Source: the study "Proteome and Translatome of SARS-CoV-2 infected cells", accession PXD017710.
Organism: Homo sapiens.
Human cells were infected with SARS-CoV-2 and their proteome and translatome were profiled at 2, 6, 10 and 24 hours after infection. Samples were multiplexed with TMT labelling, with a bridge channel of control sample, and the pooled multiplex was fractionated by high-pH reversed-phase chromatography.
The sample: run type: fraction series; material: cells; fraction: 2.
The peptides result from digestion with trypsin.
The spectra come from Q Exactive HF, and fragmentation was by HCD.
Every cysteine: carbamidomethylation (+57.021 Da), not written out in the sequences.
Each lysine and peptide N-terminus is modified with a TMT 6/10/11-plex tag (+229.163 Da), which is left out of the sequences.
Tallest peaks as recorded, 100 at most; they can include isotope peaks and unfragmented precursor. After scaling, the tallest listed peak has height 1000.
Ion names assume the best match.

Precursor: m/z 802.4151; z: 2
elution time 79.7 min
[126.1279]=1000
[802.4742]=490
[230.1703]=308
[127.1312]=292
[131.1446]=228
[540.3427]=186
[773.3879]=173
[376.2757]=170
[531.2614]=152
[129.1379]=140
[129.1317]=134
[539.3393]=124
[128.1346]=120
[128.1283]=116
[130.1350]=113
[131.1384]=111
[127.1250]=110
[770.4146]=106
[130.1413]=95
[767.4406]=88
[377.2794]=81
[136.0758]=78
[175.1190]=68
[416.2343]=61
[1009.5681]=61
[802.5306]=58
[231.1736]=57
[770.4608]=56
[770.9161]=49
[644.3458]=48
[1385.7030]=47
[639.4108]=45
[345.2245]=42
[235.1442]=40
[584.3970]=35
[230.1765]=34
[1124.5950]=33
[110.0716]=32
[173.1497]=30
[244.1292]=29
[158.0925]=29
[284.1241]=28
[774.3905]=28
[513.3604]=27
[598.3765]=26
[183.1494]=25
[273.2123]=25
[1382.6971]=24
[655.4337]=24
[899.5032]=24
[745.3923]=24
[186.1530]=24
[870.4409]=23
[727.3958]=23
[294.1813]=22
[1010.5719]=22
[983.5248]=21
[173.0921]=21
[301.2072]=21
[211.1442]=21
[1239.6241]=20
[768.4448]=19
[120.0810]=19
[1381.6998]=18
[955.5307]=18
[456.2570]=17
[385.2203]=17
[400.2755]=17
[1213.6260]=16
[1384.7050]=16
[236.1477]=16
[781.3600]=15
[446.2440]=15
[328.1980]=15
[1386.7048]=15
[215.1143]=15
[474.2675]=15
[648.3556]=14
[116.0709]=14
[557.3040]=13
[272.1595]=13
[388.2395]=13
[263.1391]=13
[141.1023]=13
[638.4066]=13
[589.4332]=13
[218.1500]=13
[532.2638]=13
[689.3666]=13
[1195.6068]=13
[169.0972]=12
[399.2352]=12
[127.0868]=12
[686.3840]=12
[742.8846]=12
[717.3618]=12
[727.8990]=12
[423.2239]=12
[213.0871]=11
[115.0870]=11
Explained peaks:
ion	m/z
reporter ion	126.1279
reporter ion	127.1250
reporter ion	127.1312
reporter ion	128.1283
reporter ion	128.1346
reporter ion	129.1317
reporter ion	129.1379
reporter ion	130.1350
reporter ion	130.1413
reporter ion	131.1384
reporter ion	131.1446
y1-NH3	158.0925
y1	175.1190
y2-NH3	215.1143
tag ion	230.1703
tag ion 13C	231.1736
a1	273.2123
b1	301.2072
y3-NH3	328.1980
y3	345.2245
a2	388.2395
b2	416.2343
y4-H2O	456.2570
y4	474.2675
b3	531.2614
b3 13C	532.2638
y5-CH4SO	557.3040
b4	644.3458
y6-NH3	717.3618
a5	745.3923
y7-CH4SO	767.4406
y7-CH4SO 13C	768.4448
parent-CH4SO^2+	770.4146
parent-CH4SO^2+ 13C	770.9161
b5	773.3879
b5 13C	774.3905
b6	870.4409
a7	955.5307
b7	983.5248
y9-CH4SO	1009.5681
y9-CH4SO 13C	1010.5719
y10-CH4SO	1124.5950
b9-CH4SO	1195.6068
y11-CH4SO	1239.6241
Peptide call: ADDLEPIM(+15.99)ELGR (high)
Modified residues: oxidation on M8 | Monoisotopic mass: 1602.8126 Da | Error: +1.9 ppm | Matched intensity: 65% | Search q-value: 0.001 | Protein match: Dual specificity mitogen-activated protein kinase kinase 6 (MAP2K6, P52564) | Residues: 50-61 | Observed mass: 1602.816 Da